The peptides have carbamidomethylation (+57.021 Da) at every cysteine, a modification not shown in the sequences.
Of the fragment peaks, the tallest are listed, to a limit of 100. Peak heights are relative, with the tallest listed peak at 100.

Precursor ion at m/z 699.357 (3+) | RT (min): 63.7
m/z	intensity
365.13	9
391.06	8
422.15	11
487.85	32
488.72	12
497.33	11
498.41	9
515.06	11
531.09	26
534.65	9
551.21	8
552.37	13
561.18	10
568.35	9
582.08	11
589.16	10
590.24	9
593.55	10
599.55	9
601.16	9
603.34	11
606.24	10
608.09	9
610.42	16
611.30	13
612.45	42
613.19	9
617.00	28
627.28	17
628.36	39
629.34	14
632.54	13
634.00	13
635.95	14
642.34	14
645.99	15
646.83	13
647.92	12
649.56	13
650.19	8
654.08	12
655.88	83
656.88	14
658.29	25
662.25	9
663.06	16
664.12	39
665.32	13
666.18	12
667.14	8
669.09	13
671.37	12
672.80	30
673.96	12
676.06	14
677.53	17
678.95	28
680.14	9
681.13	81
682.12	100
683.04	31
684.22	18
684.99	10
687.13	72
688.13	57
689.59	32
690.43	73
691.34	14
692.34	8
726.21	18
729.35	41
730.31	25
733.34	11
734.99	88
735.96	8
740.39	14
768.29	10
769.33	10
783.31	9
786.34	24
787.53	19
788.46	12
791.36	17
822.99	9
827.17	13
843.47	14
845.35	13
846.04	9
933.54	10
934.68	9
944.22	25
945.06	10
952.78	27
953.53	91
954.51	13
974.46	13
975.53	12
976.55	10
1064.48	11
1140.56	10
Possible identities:
- SIENAIASSPLGINPTPDGSR | very strong, 99%
Mods: none
Molecular formula: C88H146N26O33
Calculated monoisotopic mass: 2095.0546 Da
Share of listed intensity explained: 21%
Cleavages seen: 9 of 20
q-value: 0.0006
Order taken from the database: S1-N4, A7-S8, P10-G12, P15-T16, P17-R21
Ion assignments: 531.09: y5; 729.35: y7; 843.47: y8; 612.45: y12^2; 655.88: y13^2; 734.99: y15^2; 791.36: y16^2; 827.17: y17^2; 628.36: b6; 786.34: b8; 1140.56: b12; 627.28: b13^2; 629.34: b6 iso1

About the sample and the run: Proteins were cut into peptides with trypsin. Fragmentation | CID. The fragment scans are low resolution (about ±0.5 m/z).